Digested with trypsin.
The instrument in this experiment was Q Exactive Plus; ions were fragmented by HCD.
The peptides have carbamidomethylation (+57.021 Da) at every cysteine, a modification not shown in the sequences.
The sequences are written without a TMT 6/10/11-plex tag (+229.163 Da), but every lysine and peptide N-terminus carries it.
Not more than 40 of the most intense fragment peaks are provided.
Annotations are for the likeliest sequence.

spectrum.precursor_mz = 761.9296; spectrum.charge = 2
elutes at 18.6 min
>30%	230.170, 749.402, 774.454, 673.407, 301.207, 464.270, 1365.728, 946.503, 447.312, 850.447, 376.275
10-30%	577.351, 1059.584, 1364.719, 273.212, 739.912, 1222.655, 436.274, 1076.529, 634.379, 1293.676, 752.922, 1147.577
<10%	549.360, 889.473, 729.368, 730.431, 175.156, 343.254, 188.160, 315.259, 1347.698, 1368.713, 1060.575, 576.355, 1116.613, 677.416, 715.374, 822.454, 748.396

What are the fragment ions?
230.170 → tag ion
273.212 → a1
301.207 → b1
376.275 → y1
436.274 → a2
447.312 → y2
464.270 → b2
549.360 → a3
576.355 → y3
577.351 → b3
634.379 → b4
673.407 → y4
749.402 → b5
752.922 → prec-H2O^2
774.454 → y5
822.454 → a6
850.447 → b6
889.473 → y6
946.503 → y7
1059.584 → y8
1147.577 → b9
1222.655 → y9

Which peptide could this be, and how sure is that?
AYLGDTPEAK - 99%